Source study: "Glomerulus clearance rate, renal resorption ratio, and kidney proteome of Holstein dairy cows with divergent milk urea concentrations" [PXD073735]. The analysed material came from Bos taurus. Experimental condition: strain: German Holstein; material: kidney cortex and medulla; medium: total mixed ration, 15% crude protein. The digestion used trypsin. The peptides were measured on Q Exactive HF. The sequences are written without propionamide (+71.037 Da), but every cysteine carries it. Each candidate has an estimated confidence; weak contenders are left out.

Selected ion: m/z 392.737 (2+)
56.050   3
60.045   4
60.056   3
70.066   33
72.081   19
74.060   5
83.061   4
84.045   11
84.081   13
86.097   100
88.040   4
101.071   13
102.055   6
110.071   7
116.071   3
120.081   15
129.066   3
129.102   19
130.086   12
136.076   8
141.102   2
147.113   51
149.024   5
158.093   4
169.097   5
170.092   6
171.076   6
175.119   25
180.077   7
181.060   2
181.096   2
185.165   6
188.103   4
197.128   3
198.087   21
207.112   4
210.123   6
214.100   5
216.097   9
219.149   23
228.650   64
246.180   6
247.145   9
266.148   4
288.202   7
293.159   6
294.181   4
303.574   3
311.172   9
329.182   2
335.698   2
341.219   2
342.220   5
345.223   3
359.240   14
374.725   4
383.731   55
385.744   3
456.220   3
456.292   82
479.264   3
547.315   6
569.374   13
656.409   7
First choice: QSLPAIR
Probability: 0.99
Modified residues: none
Chemical formula: C34H61N11O10
Matched intensity: 61%
Backbone bonds with an ion: 6 of 6
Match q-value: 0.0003
Protein's organism: Bos taurus
Order taken from the database: none
Peak assignments:
60.045  immonium S
70.066  immonium P
84.045  immonium Q-NH3
86.097  immonium L/I
101.071  a1
141.102  int. PA-CO
158.093  y1-NH3
169.097  int. PA
175.119  y1
188.103  a2
198.087  b2-H2O
216.097  b2
228.650  y4^2+
288.202  y2
311.172  b3-H2O
329.182  b3
359.240  y3
383.731  precursor-H2O^2+
456.292  y4
479.264  b5-H2O
569.374  y5
656.409  y6